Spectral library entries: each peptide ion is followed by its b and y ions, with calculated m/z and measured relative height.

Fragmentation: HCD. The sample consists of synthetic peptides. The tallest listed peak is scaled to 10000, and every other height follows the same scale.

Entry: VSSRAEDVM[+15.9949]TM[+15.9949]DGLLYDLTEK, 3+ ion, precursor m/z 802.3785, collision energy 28
1166.594|10000 "y10"
881.461|5332 "y7"
768.377|4856 "y6"
844.416|4065 "b8"
745.348|3787 "b7"
781.360|3440 "y13^2+"
830.894|3379 "y14^2+"
991.451|2981 "b9"
1051.567|2791 "y9"
605.314|1993 "y5"
490.287|1849 "y4"
377.203|1786 "y3"
147.113|1599 "y1"
496.229|1229 "b9^2+"
994.546|1191 "y8"
1092.499|1126 "b10"
1414.677|1013 "y12"
1313.629|979 "y11"
630.321|903 "b6"
546.753|878 "b10^2+"
706.295|679 "b13^2+"
1561.712|616 "y13"
707.842|570 "y12^2+"

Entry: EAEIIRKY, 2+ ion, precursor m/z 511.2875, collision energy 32
579.361|10000 "y4"
821.488|7461 "y6"
692.445|7407 "y5"
466.277|4612 "y3"
201.087|2888 "b2"
446.766|2369 "y7^2+"
420.751|2010 "b7^2+"
330.130|1960 "b3"
411.248|1876 "y6^2+"
346.726|1539 "y5^2+"
182.081|1383 "y1"
892.525|1301 "y7"
310.176|1171 "y2"
840.494|1160 "b7"
712.399|393 "b6"
290.184|326 "y4^2+"
443.214|268 "b4"

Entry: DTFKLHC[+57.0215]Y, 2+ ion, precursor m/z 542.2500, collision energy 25
342.112|10000 "y2"
451.713|9639 "b7^2+"
742.388|9536 "b6"
867.418|6274 "y6"
434.213|6265 "y6^2+"
484.737|6172 "y7^2+"
720.350|4526 "y5"
592.255|3201 "y4"
217.082|2847 "b2"
479.171|2834 "y3"
182.081|1890 "y1"
605.329|1857 "b5"
902.419|931 "b7"
371.698|477 "b6^2+"
492.245|468 "b4"
360.679|288 "y5^2+"

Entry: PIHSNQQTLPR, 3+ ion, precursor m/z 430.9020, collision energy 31
486.303|10000 "y4"
272.172|7637 "y2"
339.172|4238 "b6^2+"
385.256|3545 "y3"
614.362|3071 "y5"
175.119|2512 "y1"
275.143|1702 "b5^2+"
549.278|1509 "b5"
348.203|1377 "b3"
677.337|1376 "b6"
403.201|620 "b7^2+"
211.144|598 "b2"
435.235|419 "b4"
540.781|383 "y9^2+"
805.395|347 "b7"
218.121|172 "b4^2+"

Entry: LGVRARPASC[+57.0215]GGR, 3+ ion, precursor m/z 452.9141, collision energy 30
327.214|10000 "b6^2+"
591.812|8403 "b12^2+"
704.314|7979 "y7"
175.119|7427 "y1"
466.230|6519 "y9^2+"
352.661|3306 "y7^2+"
449.193|3240 "y4"
171.113|3005 "b2"
289.162|2561 "y3"
563.301|2500 "b11^2+"
593.815|2041 "y11^2+"
454.775|1649 "b9^2+"
607.262|1508 "y6"

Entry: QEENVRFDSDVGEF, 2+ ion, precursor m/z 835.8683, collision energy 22
753.329|10000 "b13^2+"
660.297|3127 "b11^2+"
610.763|2749 "b10^2+"
352.150|2610 "y3"
1319.586|2610 "b11"
166.086|2423 "y1"
688.807|2209 "b12^2+"
1220.518|1754 "b10"
258.108|1455 "b2"
1071.474|1423 "y9"
451.219|1396 "y4"
295.129|1121 "y2"
1376.608|1050 "b12"
1018.459|991 "b8"
1413.628|839 "y12"
756.363|711 "b6"
653.278|581 "y6"
600.262|551 "b5"
387.151|549 "b3"
1284.585|541 "y11"
1105.491|479 "b9"
915.373|449 "y8"
903.432|371 "b7"
1505.650|364 "b13"
566.246|337 "y5"
501.194|311 "b4"
1170.543|173 "y10"
768.305|164 "y7"
553.249|154 "b9^2+"
452.220|126 "b7^2+"
707.318|93 "y12^2+"